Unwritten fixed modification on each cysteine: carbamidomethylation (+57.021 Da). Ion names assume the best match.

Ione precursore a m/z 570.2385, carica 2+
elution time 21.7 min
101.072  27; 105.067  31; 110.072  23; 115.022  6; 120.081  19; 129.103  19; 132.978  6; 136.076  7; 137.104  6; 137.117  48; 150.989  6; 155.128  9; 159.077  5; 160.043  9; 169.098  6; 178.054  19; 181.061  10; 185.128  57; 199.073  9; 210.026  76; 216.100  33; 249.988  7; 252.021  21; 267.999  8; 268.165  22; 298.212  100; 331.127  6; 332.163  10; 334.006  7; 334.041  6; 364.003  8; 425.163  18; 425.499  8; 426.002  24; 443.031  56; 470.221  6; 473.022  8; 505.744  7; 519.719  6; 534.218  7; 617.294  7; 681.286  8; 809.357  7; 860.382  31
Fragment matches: 185.128 [y(1)] | 332.163 [y(2)] | 534.218 [y(4)] | 681.286 [y(5)] | 809.357 [y(6)] | 216.100 [b(2)] | 331.127 [b(3)] | 268.165 [y(2)-CH4SO] | 617.294 [y(5)-CH4SO] | 860.382 [y(7)-CH4SO] | 199.073 [b(2)-NH3] | 101.072 [imm Q] | 120.081 [imm F]
Putative IDs:
#1 SQDQFSDM(ox)R(+10) (99%)
Mods: oxidation on M8 and a heavy SILAC label on R9; Theoretical neutral mass: 1138.4589 Da; Share of listed intensity explained: 30%; Bonds covered: 6 of 8; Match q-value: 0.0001; Neutral mass: 1138.462 Da; Order not shown by the fragments: S1-Q2, S6-D7

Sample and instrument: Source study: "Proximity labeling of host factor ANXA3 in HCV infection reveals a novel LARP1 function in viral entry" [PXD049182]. Recorded for this sample: organism: Homo sapiens; hepatitis C virus; strain: Huh7.5; material: cell lysate streptavidin pull-down; extract: biotinylated proteins, streptavidin enrichment, in-gel trypsin digest. The sample was digested using trypsin. Mass spectrometer: Q Exactive. Fragmentation method: HCD.